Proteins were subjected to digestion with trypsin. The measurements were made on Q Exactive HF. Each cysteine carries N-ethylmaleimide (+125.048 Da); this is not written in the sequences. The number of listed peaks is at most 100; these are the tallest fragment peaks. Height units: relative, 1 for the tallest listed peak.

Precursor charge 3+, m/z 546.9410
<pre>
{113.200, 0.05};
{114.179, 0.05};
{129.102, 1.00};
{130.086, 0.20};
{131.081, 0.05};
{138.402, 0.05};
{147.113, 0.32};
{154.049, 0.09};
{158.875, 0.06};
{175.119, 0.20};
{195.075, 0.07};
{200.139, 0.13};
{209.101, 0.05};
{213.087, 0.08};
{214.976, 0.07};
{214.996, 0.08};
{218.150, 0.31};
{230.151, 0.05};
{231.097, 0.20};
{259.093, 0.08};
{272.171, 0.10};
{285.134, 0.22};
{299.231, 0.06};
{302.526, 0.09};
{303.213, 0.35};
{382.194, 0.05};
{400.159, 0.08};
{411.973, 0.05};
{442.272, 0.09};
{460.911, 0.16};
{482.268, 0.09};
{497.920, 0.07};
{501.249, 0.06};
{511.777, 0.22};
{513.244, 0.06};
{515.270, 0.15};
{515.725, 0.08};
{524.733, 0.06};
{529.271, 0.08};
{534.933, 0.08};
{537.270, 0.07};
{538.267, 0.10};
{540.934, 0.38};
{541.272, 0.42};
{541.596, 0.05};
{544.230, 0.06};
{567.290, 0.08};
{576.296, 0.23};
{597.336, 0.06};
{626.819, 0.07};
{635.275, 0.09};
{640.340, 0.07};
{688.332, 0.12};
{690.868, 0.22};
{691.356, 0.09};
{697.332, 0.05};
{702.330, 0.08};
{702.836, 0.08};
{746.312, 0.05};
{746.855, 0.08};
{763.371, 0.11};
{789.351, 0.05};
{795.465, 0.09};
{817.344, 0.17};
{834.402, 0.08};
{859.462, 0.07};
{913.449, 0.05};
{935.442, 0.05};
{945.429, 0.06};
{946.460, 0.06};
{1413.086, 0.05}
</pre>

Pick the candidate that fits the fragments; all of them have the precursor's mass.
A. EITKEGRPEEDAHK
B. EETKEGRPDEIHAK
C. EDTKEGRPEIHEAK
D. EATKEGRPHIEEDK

B: EETKEGRPDEIHAK. Ion matches (b and y): 2 for A, 9 for B, 5 for C and 2 for D.

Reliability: confident, 99%
Fragment annotation:
129.102 → y1-H2O
130.086 → y1-NH3
147.113 → y1
200.139 → y2-H2O
218.150 → y2
231.097 → a2
259.093 → b2
460.911 → y12 3+
511.777 → y9 2+
540.934 → p-H2O 3+
541.272 → p-NH3 3+
567.290 → y10-H2O 2+
576.296 → y10 2+
597.336 → y5
640.340 → y11 2+
690.868 → y12 2+
702.330 → b12-H2O 2+
702.836 → b12-H2O 2+ M+1
746.855 → b13 2+